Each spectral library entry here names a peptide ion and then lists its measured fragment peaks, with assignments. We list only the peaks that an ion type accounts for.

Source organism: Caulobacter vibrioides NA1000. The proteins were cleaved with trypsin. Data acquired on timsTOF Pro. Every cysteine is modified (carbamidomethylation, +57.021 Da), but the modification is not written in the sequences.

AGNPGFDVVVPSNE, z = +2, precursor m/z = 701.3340
[446.185, 1.00] <y4>;
[956.484, 0.32] <b10>;
[857.413, 0.32] <b9>;
[545.250, 0.28] <y5>;
[429.160, 0.24] <y4-NH3>;
[758.343, 0.22] <b8>;
[939.458, 0.21] <b10-NH3>;
[740.327, 0.20] <b8-H2O>;
[428.176, 0.17] <y4-H2O>;
[840.387, 0.17] <b9-NH3>;
[516.246, 0.16] <internal PGFDV>;
[641.260, 0.12] <b7-H2O>;
[659.280, 0.09] <b7>;
[527.223, 0.07] <b6-NH3>;
[349.135, 0.06] <y3>;
[262.098, 0.04] <y2>;
[1159.556, 0.04] <y11>;
[380.151, 0.04] <b5-NH3>;
[1141.561, 0.03] <y11-H2O>
Confidence: 99%

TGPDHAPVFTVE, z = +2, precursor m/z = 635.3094
[1005.480, 1.00] <b10-H2O>;
[775.368, 0.37] <b8>;
[579.252, 0.29] <b6>;
[1104.536, 0.21] <b11-H2O>;
[512.746, 0.18] <b10++ 13C>;
[512.246, 0.16] <b10++>;
[922.438, 0.14] <b9>;
[1023.487, 0.13] <b10>;
[1122.558, 0.09] <b11>;
[348.192, 0.07] <internal VFT>;
[477.229, 0.07] <y4-H2O>;
[247.126, 0.06] <y2>;
[561.237, 0.05] <b6-H2O>;
[508.209, 0.05] <b5>;
[461.724, 0.04] <b9++>;
[452.720, 0.03] <b9-H2O++>;
[201.124, 0.02] <internal TV>;
[626.293, 0.02] <precursor-H2O++>;
[899.454, 0.02] <y8>
Confidence: 99%

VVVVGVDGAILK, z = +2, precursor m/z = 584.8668
[871.523, 1.00] <y9>;
[772.453, 0.95] <y8>;
[970.592, 0.64] <y10>;
[298.211, 0.49] <b3>;
[616.366, 0.39] <y6>;
[501.340, 0.23] <y5>;
[426.308, 0.19] <y4-H2O>;
[454.299, 0.17] <b5>;
[598.355, 0.12] <y6-H2O>;
[1069.645, 0.08] <y11>;
[373.279, 0.07] <y3>;
[436.266, 0.05] <y9++>
Confidence: 99%